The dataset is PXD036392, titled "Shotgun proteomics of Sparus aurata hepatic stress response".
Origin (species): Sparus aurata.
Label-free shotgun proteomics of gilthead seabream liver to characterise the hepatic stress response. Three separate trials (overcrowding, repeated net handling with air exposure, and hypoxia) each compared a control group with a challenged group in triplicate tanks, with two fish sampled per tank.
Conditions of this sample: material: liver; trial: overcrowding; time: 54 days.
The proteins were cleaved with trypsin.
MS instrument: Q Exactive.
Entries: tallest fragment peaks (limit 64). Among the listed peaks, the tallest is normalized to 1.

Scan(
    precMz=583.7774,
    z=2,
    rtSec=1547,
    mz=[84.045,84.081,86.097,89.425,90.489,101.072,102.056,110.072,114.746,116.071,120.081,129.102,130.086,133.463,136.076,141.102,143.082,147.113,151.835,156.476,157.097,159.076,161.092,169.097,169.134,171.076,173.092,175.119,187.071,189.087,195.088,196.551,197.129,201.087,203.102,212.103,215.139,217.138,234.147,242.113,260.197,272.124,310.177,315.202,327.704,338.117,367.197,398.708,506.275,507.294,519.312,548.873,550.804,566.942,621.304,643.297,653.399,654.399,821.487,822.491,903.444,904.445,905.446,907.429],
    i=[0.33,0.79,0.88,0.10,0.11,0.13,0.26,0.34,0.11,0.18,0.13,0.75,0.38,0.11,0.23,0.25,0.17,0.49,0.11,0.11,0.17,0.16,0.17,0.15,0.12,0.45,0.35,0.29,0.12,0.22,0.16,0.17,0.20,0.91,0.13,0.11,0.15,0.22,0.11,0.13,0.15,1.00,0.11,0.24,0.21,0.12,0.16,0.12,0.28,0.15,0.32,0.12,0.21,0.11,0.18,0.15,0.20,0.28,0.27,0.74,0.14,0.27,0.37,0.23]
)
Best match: TSASAQDSMIR
Reliability: 99%
Alternative assignments: none found
Mods: none | Monoisotopic mass: 1165.5397 Da | Mass error: +0.4 ppm | Intensity explained: 20% | Bond coverage: 5 of 10 | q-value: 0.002 | Protein match: Platelet-activating factor acetylhydrolase (PLA2G7, A0A671VME2) | Species: Sparus aurata | Precursor neutral mass: 1165.540 Da | Residues whose order the peaks leave open: T1-S2, S4-Q6, S8-I10
Assignments: y1 175.119; y4 506.275; y5 621.304; y8 907.429; b2 189.087; b2-H2O 171.076; b3-H2O 242.113; a2 161.092; immonium Q-NH3 84.045; immonium L/I 86.097; immonium Q 101.072